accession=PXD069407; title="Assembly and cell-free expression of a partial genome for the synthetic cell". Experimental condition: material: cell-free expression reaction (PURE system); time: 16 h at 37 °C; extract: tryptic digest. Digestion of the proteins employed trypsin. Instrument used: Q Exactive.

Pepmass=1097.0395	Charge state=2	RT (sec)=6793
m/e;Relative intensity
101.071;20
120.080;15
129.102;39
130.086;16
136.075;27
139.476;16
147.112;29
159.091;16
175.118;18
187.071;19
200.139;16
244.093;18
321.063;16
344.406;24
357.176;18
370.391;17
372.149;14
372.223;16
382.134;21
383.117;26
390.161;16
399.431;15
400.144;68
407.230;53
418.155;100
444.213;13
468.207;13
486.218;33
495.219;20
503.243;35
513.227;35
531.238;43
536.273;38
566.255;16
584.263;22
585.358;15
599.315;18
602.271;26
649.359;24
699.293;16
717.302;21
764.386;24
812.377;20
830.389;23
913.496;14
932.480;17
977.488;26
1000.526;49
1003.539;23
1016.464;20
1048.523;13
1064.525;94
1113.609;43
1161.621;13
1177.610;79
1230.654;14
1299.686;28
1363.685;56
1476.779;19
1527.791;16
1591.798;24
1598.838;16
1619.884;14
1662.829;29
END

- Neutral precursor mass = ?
  (m/z − 1.00728) × 2 = 2192.064 Da.

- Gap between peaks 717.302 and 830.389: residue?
  Delta = 113.087; match: leucine or isoleucine (L/I) (residue mass 113.084).

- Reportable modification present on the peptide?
  Yes, the peptide bears oxidation on M19.

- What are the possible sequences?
  SSGGEIADLWLSNVDLELM[Oxidation]K, probability 0.99

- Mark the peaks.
  418.155 is b5 | 1064.525 is y9 | 1177.610 is y10 | 400.144 is b5-H2O | 1363.685 is y11 | 407.230 is y3 | 1000.526 is y9-CH4SO | 1113.609 is y10-CH4SO | 531.238 is b6 | 129.102 is y1-H2O | 536.273 is y4 | 503.243 is a6 | 513.227 is b6-H2O | 1662.829 is y14 | 147.112 is y1 | 1299.686 is y11-CH4SO | 602.271 is b7 | 977.488 is y8 | 649.359 is y5 | 1591.798 is y13 | 764.386 is y6 | 830.389 is b9 | 584.263 is b7-H2O | 717.302 is b8 | 812.377 is b9-H2O | 1016.464 is b10 | 1476.779 is y12 | 187.071 is GE internal | 244.093 is GGE internal | 357.176 is GGEI internal | 130.086 is y1-NH3 | 159.091 is imm W | 1598.838 is y14-CH4SO | 390.161 is a5 | 1527.791 is y13-CH4SO | 699.293 is b8-H2O | 585.358 is y5-CH4SO | 913.496 is y8-CH4SO

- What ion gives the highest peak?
  Ion b5 is the peak at m/z 418.155: the first 5 residues (SSGGE), charge 1+.